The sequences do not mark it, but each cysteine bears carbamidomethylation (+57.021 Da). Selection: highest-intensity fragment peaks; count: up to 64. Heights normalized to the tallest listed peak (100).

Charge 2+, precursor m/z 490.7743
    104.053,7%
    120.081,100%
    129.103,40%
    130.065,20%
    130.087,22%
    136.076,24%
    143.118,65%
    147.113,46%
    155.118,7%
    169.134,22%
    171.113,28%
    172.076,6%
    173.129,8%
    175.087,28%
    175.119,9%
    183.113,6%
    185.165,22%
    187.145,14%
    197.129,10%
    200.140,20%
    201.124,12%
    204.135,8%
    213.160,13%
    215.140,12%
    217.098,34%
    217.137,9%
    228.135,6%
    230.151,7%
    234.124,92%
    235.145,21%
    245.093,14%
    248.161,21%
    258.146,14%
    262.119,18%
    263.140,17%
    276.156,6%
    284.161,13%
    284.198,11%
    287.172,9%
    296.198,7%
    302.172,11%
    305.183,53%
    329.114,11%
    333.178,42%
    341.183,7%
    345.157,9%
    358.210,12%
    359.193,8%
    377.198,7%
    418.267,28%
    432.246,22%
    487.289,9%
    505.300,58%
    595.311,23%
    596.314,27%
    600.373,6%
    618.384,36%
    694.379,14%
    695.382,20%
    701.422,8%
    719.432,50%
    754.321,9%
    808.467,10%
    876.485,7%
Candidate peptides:
- NFTLSLGTK (99%)
PTMs: none
Formula: C44H73N11O14
Theoretical neutral mass: 979.5338 Da
Mass error: +0.2 ppm
Intensity explained: 54%
Organism: Fusobacterium nucleatum
Neutral mass: 979.534 Da
Residues whose order the peaks leave open: N1-F2
Annotation: 120.081 Imm-F | 129.103 y1-H2O | 130.087 y1-NH3 | 147.113 y1 | 187.145 int. TL-CO | 197.129 int. TL-H2O | 201.124 y4-NH3++ | 215.140 int. TL | 230.151 y2-H2O | 234.124 a2 | 245.093 b2-NH3 | 248.161 y2 | 258.146 int. SLG | 262.119 b2 | 284.161 int. TLS-H2O | 287.172 y3-H2O | 302.172 int. TLS | 305.183 y3 | 345.157 b3-H2O | 359.193 int. SLGT | 418.267 y4 | 487.289 y5-H2O | 505.300 y5 | 600.373 y6-H2O | 618.384 y6 | 701.422 y7-H2O | 719.432 y7
Probable co-eluting peptide: GLLVYVGEK [z=2] - 171.113 b2 | 276.156 y2 | 284.198 b3 | 333.178 y3 | 432.246 y4 | 595.311 y5 | 694.379 y6

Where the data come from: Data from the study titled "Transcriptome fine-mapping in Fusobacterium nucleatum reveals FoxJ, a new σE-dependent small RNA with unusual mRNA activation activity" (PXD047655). Sample: Fusobacterium nucleatum subsp. nucleatum ATCC 23726. The sample: strain: ATCC 23726; material: cells; genome: NZ_CP028109.1. The protease here was trypsin. Instrument: Orbitrap Fusion, HCD.